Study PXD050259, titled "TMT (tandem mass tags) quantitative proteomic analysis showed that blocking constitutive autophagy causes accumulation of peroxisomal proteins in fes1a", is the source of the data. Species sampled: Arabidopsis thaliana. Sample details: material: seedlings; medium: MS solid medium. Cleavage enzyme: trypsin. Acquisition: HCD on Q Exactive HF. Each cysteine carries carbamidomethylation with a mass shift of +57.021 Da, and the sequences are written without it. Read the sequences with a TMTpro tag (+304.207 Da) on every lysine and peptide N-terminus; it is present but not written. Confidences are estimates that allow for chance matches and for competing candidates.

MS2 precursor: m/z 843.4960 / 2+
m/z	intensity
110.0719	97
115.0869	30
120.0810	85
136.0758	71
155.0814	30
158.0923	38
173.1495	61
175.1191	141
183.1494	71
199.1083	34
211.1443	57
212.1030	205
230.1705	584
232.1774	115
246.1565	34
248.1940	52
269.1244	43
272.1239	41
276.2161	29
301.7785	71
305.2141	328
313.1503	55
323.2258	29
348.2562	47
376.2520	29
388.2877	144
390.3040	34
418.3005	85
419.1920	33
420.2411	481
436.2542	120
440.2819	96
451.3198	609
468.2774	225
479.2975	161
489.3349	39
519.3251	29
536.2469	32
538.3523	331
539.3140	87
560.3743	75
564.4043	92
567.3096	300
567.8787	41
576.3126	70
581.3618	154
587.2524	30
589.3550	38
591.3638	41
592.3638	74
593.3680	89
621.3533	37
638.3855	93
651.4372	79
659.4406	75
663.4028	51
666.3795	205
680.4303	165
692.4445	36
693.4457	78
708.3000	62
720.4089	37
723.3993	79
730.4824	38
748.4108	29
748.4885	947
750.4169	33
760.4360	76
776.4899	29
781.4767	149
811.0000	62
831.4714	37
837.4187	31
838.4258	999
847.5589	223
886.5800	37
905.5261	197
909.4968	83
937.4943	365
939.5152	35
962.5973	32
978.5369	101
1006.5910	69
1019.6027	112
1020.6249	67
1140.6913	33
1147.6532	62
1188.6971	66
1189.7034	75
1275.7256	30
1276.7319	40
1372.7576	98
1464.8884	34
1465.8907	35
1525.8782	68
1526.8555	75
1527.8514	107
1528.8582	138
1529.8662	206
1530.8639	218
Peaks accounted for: y1 +K (451.32), y2 +I (564.40), y3 +E (693.45), y5 +PD (905.53), b1 +Y (468.28), b2 +L (581.36), b3 +V (680.43), b4 +T (781.48), a1 (440.28), immonium Y (136.08), intact tag (305.21)
Candidates:
- YLVTPDEIK - 90%
Modified residues: only the fixed ones; Molecular formula: C66[13C]14H130N12[15N]4O22; Monoisotopic mass: 1684.9897 Da; Bond coverage: 7 of 8; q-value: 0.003
Likely also present: DFVGDVPLSK/2 at m/z 842.99, with y2 (538.35), b2 (567.31), y3 (651.44), b3 (666.38), b4 (723.40), y4 (748.49), b5 (838.43), y5 (847.56), b6 (937.49), y7 (1019.60)